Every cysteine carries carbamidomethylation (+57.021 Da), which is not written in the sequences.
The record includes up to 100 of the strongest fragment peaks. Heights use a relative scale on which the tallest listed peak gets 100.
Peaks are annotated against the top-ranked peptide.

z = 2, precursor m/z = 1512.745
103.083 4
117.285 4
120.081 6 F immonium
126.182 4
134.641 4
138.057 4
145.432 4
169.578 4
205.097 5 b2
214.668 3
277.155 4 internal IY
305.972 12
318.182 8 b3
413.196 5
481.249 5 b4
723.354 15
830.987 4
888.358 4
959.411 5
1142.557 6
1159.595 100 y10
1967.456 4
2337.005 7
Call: GFIYLDVPISDDSCIAVPPLEGFVMNR [60%]; alternatively other [40%]
Measured neutral mass: 3023.475 Da

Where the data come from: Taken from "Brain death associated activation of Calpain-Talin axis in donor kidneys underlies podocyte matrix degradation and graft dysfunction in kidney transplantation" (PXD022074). Material from Homo sapiens was analysed. Experimental condition: run type: fraction series; material: kidney cortex biopsy, pooled; fraction: gel slice 08. Cleavage enzyme: trypsin. The measurements were made on Q Exactive HF.